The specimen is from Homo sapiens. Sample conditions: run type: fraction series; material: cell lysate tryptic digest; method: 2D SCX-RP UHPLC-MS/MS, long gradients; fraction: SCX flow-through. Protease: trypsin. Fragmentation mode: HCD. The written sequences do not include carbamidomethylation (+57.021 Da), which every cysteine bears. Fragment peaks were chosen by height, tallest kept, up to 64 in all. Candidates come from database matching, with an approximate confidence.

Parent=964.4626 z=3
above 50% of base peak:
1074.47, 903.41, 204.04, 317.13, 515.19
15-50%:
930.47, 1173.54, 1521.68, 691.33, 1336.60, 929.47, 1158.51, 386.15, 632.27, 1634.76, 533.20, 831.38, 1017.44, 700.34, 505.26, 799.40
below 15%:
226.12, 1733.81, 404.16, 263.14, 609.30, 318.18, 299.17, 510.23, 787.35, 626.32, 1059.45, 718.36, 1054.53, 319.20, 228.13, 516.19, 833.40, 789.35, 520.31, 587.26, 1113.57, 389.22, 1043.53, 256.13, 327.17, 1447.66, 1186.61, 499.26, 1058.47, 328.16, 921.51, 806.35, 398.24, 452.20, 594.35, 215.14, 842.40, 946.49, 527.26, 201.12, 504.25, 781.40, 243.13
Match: [Carbamyl]-CISEVQANNVVLGQYVGNPDGEGEATK
P(correct): 0.99
Modifications: carbamylation on the N-terminus | Chemical formula: C120H191N35O46S | Calculated mass: 2890.3403 Da | Precursor error: +8.9 ppm | Source protein: Glucose-6-phosphate 1-dehydrogenase (G6PD, P11413) | Residues: 294-320 | Taxon: Homo sapiens | Order not fixed by the main ion series: Q6-A7, G13-Q14, G21-E22, G23-E24, A25-K27
Interpreted peaks:
m/z 201.12: int IS
m/z 204.04: b1+
m/z 228.13: int VQ
m/z 263.14: int YV
m/z 299.17: int VQA
m/z 317.13: b2+
m/z 319.20: y3+
m/z 328.16: int NNV
m/z 386.15: b3-H2O+
m/z 398.24: int VLGQ
m/z 404.16: b3+
m/z 452.20: y9++
m/z 505.26: y5+
m/z 515.19: b4-H2O+
m/z 533.20: b4+
m/z 632.27: b5+
m/z 691.33: y7+
m/z 806.35: y8+
m/z 831.38: b7+
m/z 903.41: y9+
m/z 1017.44: y10+
m/z 1059.45: b9+
m/z 1074.47: y11+
m/z 1158.51: b10+
m/z 1173.54: y12+
m/z 1336.60: y13+
m/z 1521.68: y15+
m/z 1634.76: y16+
m/z 1733.81: y17+